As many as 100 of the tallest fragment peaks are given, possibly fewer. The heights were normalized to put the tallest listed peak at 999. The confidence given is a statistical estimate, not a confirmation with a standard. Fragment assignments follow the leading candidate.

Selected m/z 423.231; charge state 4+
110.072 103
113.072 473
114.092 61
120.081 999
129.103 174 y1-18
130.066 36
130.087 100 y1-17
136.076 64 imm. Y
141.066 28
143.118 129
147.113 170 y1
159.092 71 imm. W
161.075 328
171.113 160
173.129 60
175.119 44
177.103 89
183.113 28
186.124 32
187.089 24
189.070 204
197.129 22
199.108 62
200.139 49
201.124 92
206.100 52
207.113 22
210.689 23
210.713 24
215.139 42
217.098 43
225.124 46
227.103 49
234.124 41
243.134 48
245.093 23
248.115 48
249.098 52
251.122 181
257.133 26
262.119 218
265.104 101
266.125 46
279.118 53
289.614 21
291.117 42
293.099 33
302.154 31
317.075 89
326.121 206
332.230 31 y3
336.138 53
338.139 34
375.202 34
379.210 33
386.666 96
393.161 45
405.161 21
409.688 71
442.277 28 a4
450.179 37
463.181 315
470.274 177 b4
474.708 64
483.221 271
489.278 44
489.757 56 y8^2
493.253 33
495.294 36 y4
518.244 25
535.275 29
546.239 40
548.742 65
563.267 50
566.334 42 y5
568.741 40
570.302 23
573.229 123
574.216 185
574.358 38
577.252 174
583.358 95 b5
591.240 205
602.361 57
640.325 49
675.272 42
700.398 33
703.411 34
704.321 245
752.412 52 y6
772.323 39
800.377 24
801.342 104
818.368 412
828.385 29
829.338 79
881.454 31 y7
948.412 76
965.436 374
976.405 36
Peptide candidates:
- ARLEIEPEWAYGKK (prob. 90%)
PTMs: none
Formula: C78H120N20O22
Theoretical neutral mass: 1688.8886 Da
Cleavages seen: 9 of 13
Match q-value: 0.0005
Source protein: Peptidyl-prolyl cis-trans isomerase FKBP3 (FKBP3, Q00688)
Protein positions: 188-201
Protein's organism: Homo sapiens
Order not shown by the fragments: A1-E4, G12-K13

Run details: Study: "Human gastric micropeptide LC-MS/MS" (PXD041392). The origin of the sample is Homo sapiens. Cleavage enzyme: trypsin. The peptides were measured on Orbitrap Fusion Lumos.